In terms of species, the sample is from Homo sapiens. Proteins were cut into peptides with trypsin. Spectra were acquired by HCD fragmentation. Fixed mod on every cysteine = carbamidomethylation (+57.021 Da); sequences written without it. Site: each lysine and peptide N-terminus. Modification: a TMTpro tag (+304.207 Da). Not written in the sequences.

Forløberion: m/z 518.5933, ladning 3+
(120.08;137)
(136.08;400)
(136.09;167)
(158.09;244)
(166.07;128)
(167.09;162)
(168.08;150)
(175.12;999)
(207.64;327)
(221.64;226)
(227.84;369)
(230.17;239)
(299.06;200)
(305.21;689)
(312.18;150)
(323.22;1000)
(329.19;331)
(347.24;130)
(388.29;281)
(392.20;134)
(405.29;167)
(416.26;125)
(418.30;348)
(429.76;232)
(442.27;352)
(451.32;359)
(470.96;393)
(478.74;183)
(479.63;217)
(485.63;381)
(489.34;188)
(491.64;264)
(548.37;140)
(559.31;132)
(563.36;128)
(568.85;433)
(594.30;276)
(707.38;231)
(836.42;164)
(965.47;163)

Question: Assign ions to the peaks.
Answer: {"Y immonium": 136.08, "y1-17": 158.09, "y1": 175.12, "b1^2": 221.64, "cleaved tag": 305.21, "b1": 442.27, "y5": 594.30, "y6": 707.38, "y7": 836.42, "y8": 965.47}

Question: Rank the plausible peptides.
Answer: HM[+15.9949]EELAQGYR (confidence 99%)